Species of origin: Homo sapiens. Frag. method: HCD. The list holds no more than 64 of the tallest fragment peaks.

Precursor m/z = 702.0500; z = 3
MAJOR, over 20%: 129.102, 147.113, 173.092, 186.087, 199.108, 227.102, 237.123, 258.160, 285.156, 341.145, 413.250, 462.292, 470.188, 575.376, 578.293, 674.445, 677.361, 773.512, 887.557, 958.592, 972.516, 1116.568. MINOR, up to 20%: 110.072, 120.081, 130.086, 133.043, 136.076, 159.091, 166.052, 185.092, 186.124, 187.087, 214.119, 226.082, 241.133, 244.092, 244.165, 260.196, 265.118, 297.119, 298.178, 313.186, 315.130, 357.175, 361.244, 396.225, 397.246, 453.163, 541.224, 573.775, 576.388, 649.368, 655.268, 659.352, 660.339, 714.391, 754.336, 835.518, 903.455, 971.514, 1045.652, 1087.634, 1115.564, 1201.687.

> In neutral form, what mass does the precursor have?
Taking the proton mass 1.00728 off the m/z and then multiplying by 3 gives 2103.128 Da.

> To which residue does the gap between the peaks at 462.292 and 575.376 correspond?
Gap 113.084: leucine or isoleucine (L/I), residue mass 113.084.

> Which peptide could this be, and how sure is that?
TYKGQVPENEANVVITTLK
Estimated probability: 0.99

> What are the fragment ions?
mz,ion
129.102,y1-18
130.086,y1-17
136.076,imm(Y)
147.113,y1
186.087,internal GQ
186.124,internal KG
199.108,internal PE-28
214.119,internal NV
226.082,internal EN-18
227.102,internal PE
237.123,a2
244.092,internal EN
260.196,y2
265.118,b2
285.156,internal GQV
297.119,internal NEA-18
313.186,internal NVV
315.130,internal NEA
341.145,internal PEN
361.244,y3
413.250,internal KGQV
462.292,y4
470.188,internal PENE
541.224,internal PENEA
573.775,b10^2
575.376,y5
578.293,b5
649.368,a6
655.268,internal PENEAN
659.352,b6-18
660.339,b6-17
674.445,y6
677.361,b6
714.391,y13^2
773.512,y7
887.557,y8
903.455,b8
958.592,y9
1087.634,y10
1201.687,y11

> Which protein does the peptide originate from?
Cadherin-1 (CDH1, P12830), residues 379 to 397.

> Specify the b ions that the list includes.
b2, b5, b6, b8 and b10.

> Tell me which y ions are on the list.
y1, y2, y3, y4, y5, y6, y7, y8, y9, y10, y11 and y13.